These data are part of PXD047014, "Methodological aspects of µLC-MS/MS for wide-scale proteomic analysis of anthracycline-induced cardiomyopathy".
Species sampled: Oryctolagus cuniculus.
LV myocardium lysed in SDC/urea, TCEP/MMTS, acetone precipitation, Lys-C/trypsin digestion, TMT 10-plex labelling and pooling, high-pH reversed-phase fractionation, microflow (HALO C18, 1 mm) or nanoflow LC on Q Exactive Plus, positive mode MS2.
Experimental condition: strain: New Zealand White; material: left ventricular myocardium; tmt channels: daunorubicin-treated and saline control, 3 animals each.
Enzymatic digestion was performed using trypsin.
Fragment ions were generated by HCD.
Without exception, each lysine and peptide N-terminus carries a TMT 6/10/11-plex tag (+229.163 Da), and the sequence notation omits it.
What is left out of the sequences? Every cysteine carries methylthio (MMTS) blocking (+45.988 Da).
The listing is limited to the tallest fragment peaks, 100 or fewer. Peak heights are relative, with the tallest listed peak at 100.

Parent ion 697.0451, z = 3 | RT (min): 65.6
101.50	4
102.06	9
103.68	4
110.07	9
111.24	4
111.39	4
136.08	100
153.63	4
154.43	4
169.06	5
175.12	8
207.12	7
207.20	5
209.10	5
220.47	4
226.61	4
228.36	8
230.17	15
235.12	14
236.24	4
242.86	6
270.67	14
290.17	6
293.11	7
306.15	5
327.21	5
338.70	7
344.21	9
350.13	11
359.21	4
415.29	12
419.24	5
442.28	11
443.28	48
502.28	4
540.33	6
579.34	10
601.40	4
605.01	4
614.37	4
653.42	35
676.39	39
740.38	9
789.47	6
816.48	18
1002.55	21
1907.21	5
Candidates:
1. NVPIYEGYALP(+15.99)HAIMR (0.60)
2. NVPIYEGYALPH(+15.99)AIMR (0.35)
3. NVPIYEGYALPHAIM(+15.99)R (0.05)
Observed mass: 2088.113 Da
Peaks accounted for (first sequence):
mz,ion
102.06,Imm-E
110.07,Imm-H
136.08,Imm-Y
175.12,y1
209.10,int HA
230.17,intact tag
293.11,int YE
306.15,y2
344.21,b1
350.13,int YEG
415.29,a2
419.24,y3
443.28,b2
540.33,b3
653.42,b4
740.38,y6
816.48,b5
1002.55,b7